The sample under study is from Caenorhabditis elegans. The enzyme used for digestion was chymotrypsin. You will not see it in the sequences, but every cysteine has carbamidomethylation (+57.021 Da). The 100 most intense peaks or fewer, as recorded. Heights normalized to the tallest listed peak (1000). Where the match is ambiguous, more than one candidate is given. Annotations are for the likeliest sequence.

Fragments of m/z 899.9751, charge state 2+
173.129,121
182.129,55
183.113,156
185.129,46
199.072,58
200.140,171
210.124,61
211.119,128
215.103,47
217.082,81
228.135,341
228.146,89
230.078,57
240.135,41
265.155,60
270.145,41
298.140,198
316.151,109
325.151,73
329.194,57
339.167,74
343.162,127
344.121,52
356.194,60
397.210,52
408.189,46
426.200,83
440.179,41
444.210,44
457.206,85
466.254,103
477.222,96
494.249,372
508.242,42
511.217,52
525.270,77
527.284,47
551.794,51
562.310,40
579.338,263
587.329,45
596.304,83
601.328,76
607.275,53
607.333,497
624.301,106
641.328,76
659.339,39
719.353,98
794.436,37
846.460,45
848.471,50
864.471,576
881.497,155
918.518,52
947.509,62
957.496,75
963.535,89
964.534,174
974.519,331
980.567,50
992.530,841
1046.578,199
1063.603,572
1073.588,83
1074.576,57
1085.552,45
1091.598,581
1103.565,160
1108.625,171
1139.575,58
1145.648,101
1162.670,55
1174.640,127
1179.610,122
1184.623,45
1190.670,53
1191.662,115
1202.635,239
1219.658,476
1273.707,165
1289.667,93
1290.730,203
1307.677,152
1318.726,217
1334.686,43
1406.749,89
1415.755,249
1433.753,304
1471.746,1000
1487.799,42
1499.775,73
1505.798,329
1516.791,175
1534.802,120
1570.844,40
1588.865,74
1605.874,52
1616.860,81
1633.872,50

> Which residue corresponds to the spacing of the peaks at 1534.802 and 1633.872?
gap=99.070; residue=valine (V); residue mass=99.068

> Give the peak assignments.
ion	m/z
b8	992.53
b9	1091.60
b7	864.47
a9	1063.60
b5	607.33
b10	1219.66
b4	494.25
internal QV	228.14
b8-H2O	974.52
b12	1433.75
a5	579.34
b12-H2O	1415.76
b10-NH3	1202.64
b11	1318.73
a11	1290.73
internal VDT-H2O	298.14
b13-H2O	1516.79
a8	964.53
internal QV-CO	200.14
b2-NH3	211.12
internal QVD	343.16
b13	1534.80
a10	1191.66
internal VDT	316.15
a4	466.25
b6-NH3	719.35
b4-NH3	477.22
b2	228.15
b9-H2O	1073.59
internal DT	217.08
b10-H2O 2+	601.33
y2	265.16
internal QVQ	356.19
internal DT-H2O	199.07
b9-NH3	1074.58
a3	329.19
a14	1605.87
b14	1633.87
internal VD	215.10
b7-H2O	846.46
internal QVDT	444.21

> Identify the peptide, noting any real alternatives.
AREHLEKQVQVDTVF 99%

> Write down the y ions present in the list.
y2.

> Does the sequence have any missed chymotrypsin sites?
The count is 1, after L5.

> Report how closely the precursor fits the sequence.
The theoretical value, m/z 899.9759, yields a relative error of -0.9 ppm.